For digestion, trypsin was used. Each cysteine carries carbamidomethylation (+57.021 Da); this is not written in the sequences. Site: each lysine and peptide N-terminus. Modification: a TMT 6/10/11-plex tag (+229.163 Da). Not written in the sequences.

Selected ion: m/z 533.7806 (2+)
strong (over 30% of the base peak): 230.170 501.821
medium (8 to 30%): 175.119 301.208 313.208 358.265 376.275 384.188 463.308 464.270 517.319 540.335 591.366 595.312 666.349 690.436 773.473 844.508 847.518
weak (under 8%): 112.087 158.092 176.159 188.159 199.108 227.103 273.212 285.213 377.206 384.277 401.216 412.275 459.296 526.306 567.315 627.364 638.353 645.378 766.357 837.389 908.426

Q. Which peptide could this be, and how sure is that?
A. AYMAPER [95%]

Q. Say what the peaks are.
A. {"230.170": "whole tag", "175.119": "y1+", "595.312": "b3+", "666.349": "b4+", "464.270": "b2+", "384.188": "y3-NH3+", "301.208": "b1+", "273.212": "a1+", "766.357": "y6+", "401.216": "y3+", "567.315": "a3+", "158.092": "y1-NH3+", "638.353": "a4+", "112.087": "imm. R-NH3"}

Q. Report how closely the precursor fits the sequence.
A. Error in ppm: -1.3 (calculated m/z 533.7813).

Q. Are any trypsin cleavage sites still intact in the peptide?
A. Zero.

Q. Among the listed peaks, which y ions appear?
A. y1, y3 and y6.

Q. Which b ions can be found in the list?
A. b1, b2, b3 and b4.